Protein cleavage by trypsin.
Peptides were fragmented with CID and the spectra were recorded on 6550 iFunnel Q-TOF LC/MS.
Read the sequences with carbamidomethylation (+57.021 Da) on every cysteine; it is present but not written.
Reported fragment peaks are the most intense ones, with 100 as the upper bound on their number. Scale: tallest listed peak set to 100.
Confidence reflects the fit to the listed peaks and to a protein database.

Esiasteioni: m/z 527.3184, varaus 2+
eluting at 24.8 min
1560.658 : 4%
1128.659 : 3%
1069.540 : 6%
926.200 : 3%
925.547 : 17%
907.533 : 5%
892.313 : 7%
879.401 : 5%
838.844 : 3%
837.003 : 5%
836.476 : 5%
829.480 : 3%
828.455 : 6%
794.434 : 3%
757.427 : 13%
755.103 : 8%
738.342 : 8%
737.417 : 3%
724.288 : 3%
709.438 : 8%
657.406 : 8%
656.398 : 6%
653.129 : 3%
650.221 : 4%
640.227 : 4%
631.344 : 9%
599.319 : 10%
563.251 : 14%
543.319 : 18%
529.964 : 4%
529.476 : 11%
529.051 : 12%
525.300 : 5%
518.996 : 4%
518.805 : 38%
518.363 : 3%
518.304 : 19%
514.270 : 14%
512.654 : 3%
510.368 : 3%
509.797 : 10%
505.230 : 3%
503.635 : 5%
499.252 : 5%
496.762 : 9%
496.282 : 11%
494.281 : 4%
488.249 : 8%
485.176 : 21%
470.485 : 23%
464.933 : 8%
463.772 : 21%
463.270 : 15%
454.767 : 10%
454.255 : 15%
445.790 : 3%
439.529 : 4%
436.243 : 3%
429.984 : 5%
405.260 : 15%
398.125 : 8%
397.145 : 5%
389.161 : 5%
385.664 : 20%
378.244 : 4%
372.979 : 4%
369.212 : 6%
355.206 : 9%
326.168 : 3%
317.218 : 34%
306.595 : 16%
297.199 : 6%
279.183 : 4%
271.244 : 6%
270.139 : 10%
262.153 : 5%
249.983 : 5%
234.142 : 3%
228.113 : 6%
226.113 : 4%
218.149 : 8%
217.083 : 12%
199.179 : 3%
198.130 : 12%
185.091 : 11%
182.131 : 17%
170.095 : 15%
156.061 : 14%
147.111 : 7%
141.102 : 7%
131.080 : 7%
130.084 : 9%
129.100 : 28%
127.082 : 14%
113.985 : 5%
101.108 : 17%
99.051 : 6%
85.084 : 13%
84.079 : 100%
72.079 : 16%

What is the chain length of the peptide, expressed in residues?
Its length is 10 residues.

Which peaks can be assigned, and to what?
147.111 (y1 +K); 218.149 (y2 +A); 317.218 (y3 +V); 543.319 (y5 +PE); 656.398 (y6 +L); 925.547 (y9 +PAT); 463.270 (y9++); 737.417 (b7); 369.212 (b7++); 836.476 (b8 +V); 907.533 (b9 +A); 130.084 (y1-NH3); 525.300 (y5-H2O); 454.767 (y9-NH3++); 279.183 (b3-H2O); 101.108 (a1); 518.304 (precursor-H2O++); 518.805 (precursor-NH3++); 326.168 (int. PEV); 72.079 (immonium V)

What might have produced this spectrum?
KPATLPEVAK, probability 99%

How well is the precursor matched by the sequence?
Computed m/z 527.3188, giving -0.7 ppm error.

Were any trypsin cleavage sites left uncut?
Zero missed sites.

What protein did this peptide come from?
DUF4057 domain-containing protein (L484_021568, W9S3B2, Morus notabilis), residues 135 to 144.

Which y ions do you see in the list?
y1, y2, y3, y5, y6 and y9.